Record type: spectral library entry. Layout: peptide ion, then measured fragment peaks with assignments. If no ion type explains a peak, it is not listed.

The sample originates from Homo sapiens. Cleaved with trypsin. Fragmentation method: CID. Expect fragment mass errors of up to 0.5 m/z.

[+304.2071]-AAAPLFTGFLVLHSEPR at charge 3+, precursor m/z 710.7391
272.20; 58 y2
488.23; 33 y4
508.31; 86 b8-H2O^2+
517.27; 24 b8^2+
518.34; 47 b3
519.35; 9 b3 M+1
590.79; 44 b9^2+
625.33; 64 y5
626.27; 13 y5 M+1
647.42; 22 b10^2+
696.87; 16 b11^2+
701.90; 19 y12^2+
728.49; 45 b5
729.39; 13 b5 M+1
738.43; 57 y6
739.37; 16 y6 M+1
821.96; 18 b13^2+
837.48; 47 y7
838.44; 18 y7 M+1
865.51; 16 b14^2+
875.53; 19 b6
921.04; 41 b15-H2O^2+
930.03; 100 b15^2+
950.55; 29 y8
951.53; 12 y8 M+1
976.69; 9 b7
1033.56; 13 b8
1097.64; 9 y9
1154.66; 17 y10
1155.69; 8 y10 M+1
1255.68; 8 y11
1392.86; 7 b11
Estimated confidence: high